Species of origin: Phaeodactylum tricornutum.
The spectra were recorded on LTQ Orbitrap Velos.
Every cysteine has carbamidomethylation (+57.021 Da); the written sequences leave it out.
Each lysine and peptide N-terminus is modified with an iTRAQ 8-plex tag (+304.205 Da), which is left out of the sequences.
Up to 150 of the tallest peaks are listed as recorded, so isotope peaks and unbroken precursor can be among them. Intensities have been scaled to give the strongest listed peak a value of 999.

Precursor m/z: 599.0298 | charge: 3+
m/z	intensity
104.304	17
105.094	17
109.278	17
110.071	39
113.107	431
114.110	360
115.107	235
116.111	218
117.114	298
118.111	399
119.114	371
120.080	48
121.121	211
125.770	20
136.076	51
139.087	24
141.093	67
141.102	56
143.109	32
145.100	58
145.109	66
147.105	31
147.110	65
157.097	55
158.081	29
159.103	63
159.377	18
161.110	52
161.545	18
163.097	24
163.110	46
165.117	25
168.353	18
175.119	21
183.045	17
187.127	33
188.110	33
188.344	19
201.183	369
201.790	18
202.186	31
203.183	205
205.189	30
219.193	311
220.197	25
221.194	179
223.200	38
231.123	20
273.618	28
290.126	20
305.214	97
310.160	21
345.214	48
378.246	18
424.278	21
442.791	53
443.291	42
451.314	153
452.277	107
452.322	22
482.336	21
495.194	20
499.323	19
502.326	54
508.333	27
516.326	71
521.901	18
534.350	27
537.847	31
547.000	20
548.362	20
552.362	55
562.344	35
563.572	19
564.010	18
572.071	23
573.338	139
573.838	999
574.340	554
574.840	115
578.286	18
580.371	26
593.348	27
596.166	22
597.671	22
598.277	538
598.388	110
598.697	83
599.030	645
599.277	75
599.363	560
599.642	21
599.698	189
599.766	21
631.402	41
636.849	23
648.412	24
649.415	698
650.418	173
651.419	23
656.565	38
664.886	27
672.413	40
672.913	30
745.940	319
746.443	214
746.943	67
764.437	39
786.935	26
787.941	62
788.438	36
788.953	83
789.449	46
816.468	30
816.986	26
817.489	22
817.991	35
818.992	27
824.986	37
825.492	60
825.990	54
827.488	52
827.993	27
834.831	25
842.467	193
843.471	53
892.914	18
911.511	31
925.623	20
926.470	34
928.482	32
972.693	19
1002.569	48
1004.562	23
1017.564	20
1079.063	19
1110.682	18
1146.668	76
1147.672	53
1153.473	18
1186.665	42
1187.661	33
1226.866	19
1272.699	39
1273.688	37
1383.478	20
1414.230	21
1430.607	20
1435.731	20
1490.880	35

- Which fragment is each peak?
  451.314: y1 +K, 552.362: y2 +T, 649.415: y3 +P, 764.437: y4 +D, 911.511: y5 +F, 672.413: y6²⁺ +K, 452.277: b1 +F, 442.791: b2²⁺ +K, 516.326: b3²⁺ +F, 1146.668: b4 +D, 573.838: b4²⁺, 534.350: y2-H2O, 631.402: y3-H2O, 599.030: parent³⁺, 305.214: intact tag, 113.107: reporter ion, 114.110: reporter ion, 115.107: reporter ion, 116.111: reporter ion, 117.114: reporter ion, 118.111: reporter ion, 119.114: reporter ion, 121.121: reporter ion, 443.291: b2²⁺+i, 452.322: y1+i, 574.340: b4²⁺+i, 574.840: b4²⁺+2i, 599.363: parent³⁺+i, 599.698: parent³⁺+2i, 650.418: y3+i, 651.419: y3+2i, 672.913: y6²⁺+i, 1147.672: b4+i

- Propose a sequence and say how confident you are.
  1. FKFDPTK (0.99)